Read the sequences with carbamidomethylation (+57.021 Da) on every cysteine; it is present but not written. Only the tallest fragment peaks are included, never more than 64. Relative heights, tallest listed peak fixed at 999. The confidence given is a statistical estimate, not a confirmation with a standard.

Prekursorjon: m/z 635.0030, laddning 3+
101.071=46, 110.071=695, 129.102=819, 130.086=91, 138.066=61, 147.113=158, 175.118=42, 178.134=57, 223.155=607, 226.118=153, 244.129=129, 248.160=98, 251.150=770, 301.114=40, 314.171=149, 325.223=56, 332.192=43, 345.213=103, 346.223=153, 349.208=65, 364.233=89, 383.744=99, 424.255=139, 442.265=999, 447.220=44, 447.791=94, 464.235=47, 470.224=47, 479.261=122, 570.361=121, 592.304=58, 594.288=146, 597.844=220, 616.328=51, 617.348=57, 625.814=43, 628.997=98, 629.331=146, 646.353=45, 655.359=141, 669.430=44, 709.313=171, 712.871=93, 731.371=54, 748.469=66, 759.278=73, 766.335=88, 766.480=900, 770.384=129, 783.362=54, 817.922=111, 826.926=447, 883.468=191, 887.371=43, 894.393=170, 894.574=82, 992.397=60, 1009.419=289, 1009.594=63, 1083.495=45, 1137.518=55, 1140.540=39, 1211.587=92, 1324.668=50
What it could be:
- HLLDDN[Deamidated]GQDKPVKPPTK: 99%
Modified residues: deamidation on N6
Molecular formula: C83H135N23O28
Monoisotopic mass: 1901.9847 Da
From protein: Calpastatin (CAST, P20810)
Residues: 620-636
Taxon: Homo sapiens
Precursor neutral mass: 1901.987 Da
Peaks accounted for:
101.071,Q immonium
110.071,H immonium
129.102,y1-H2O
130.086,y1-NH3
147.113,y1
223.155,a2
244.129,internal DK
248.160,y2
251.150,b2
301.114,internal N[Deamidated]GQ
325.223,internal KPV
345.213,y3
346.223,b3-H2O
364.233,b3
383.744,y7(2+)
424.255,y4-H2O
442.265,y4
447.791,y8(2+)
479.261,b4
570.361,y5
594.288,b5
597.844,y11(2+)
628.997,precursor-H2O(3+)
629.331,precursor-NH3(3+)
646.353,y12-H2O(2+)
655.359,y12(2+)
669.430,y6
709.313,b6
712.871,y13(2+)
731.371,b13(2+)
748.469,y7-H2O
766.335,b7
766.480,y7
770.384,y14(2+)
817.922,y15-H2O(2+)
826.926,y15(2+)
883.468,y16(2+)
894.393,b8
894.574,y8
992.397,b9-NH3
1009.419,b9
1009.594,y9
1137.518,b10

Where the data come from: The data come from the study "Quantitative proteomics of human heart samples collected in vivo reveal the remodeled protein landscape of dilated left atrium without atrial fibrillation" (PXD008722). Sample source (organism): Homo sapiens. Conditions of this sample: material: right atrium biopsy; clinical group: mitral valve regurgitation; fraction: 10. Digested with trypsin. These are HCD spectra acquired on Q Exactive.